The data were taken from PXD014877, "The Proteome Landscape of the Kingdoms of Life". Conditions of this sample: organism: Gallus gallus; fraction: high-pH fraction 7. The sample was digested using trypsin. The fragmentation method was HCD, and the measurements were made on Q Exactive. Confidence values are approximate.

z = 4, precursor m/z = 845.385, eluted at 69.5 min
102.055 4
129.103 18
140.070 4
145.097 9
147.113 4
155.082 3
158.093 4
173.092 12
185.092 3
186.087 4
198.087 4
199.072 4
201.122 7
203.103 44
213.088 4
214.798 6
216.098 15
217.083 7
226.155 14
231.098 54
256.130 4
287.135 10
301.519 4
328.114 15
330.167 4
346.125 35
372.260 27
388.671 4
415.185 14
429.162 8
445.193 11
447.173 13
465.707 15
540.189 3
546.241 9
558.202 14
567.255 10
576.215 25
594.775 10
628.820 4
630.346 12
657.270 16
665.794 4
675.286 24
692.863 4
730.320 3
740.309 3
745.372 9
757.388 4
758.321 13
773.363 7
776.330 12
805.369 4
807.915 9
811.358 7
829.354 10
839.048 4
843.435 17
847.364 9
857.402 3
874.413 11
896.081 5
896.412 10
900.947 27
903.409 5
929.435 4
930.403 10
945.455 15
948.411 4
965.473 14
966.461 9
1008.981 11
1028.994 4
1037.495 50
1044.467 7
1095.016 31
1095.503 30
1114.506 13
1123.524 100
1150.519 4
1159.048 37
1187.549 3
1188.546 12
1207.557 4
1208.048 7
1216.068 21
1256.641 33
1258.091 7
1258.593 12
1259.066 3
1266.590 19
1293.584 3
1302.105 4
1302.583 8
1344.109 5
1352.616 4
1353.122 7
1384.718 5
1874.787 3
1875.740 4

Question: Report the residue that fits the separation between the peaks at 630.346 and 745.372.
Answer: The match is aspartate (D): gap 115.026, residue mass 115.027.

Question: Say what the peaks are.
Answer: 102.055 E immonium, 129.103 y(1)-H2O, 145.097 TA-CO internal, 147.113 y(1), 155.082 TA-H2O internal, 158.093 NA-CO internal, 173.092 TA internal, 186.087 NA internal, 198.087 TN-H2O internal, 199.072 DT-H2O internal, 201.122 VT internal, 203.103 a(2), 213.088 b(2)-H2O, 216.098 TN internal, 217.083 DT internal, 226.155 KP internal, 231.098 b(2), 287.135 ATN internal, 328.114 b(3)-H2O, 330.167 TEV internal, 346.125 b(3), 372.260 y(3), 429.162 b(4)-H2O, 445.193 DTEV internal, 447.173 b(4), 558.202 b(5)-H2O, 576.215 b(5), 628.820 y(11)++, 630.346 y(5), 657.270 b(6)-H2O, 675.286 b(6), 692.863 y(12)++, 745.372 y(6), 757.388 y(13)++, 758.321 b(7)-H2O, 776.330 b(7), 807.915 y(14)++, 829.354 b(8)-H2O, 843.435 y(15)++, 847.364 b(8), 857.402 y(7)-NH3, 874.413 y(7), 900.947 y(16)++, 930.403 b(9)-H2O, 945.455 y(8), 948.411 b(9), 965.473 y(17)++, 1008.981 y(18)++, 1028.994 y(19)-NH3++, 1037.495 y(19)++, 1044.467 b(10)-H2O, 1095.016 y(20)++, 1114.506 y(21)-H2O++, 1123.524 y(21)++, 1150.519 y(22)-NH3++, 1159.048 y(22)++, 1207.557 y(23)-NH3++, 1208.048 y(23)-NH3++ isotope, 1216.068 y(23)++, 1256.641 y(11), 1258.091 y(24)-NH3++, 1258.593 y(24)-NH3++ isotope, 1266.590 y(24)++, 1293.584 y(25)-NH3++, 1302.105 y(25)++, 1344.109 y(26)-NH3++, 1352.616 y(26)++, 1353.122 y(26)++ isotope, 1384.718 y(12)

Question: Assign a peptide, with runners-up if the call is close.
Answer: TEDTEVTATNAGDGSEDATEKPTLAEDEEPKK
Assignment confidence: 99%

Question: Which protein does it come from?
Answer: RNA cytosine-C(5)-methyltransferase NSUN2 (NSUN2, Q5ZLV4, Gallus gallus), residues 450 to 481.

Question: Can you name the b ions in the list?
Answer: b2, b3, b4, b5, b6, b7, b8 and b9.